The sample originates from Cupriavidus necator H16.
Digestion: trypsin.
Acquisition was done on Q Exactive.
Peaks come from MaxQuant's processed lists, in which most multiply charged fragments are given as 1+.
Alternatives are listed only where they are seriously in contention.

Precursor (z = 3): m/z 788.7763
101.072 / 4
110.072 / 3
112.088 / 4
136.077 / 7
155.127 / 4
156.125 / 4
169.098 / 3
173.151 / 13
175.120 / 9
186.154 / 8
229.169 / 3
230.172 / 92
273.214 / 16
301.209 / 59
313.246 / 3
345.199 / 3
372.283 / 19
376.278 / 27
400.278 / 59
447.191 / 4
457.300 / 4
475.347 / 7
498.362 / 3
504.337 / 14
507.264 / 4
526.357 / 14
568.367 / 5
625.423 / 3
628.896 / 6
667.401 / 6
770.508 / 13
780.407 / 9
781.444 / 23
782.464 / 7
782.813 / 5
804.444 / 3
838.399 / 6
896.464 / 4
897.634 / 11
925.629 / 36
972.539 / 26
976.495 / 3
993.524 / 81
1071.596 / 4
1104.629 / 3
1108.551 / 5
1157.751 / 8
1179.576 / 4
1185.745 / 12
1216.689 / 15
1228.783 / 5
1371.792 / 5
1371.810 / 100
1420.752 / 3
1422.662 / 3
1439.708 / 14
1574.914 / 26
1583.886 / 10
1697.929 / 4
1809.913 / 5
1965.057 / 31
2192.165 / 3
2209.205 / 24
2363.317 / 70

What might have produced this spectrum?
[+229.1629]-AVPAK[+229.1629]PYADPDNYQK[+229.1629] (prob. 99%)

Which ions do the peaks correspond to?
immonium Q (101.072), immonium Y (136.077), internal PA (169.098), whole tag (230.172), a1 (273.214), b1 (301.209), a2 (372.283), y1 (376.278), b2 (400.278), internal PYAD (447.191), y2 (504.337), internal PAK[+229.1629] (526.357), b4 (568.367), internal VPAK[+229.1629] (625.423), b8 2+ (628.896), y3 (667.401), y4 (781.444), y5 (896.464), a5 (897.634), b5 (925.629), y6-NH3 (976.495), y6 (993.524), y7 (1108.551), a7 (1157.751), b7 (1185.745), b9 (1371.810), y10 (1439.708), b11 (1583.886), b12 (1697.929), y13 (1965.057)

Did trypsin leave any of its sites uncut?
None were missed.

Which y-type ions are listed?
y1, y2, y3, y4, y5, y6, y7, y10 and y13.

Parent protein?
Cysteine synthase (cysK2, Q0KAG7), residues 115 to 129.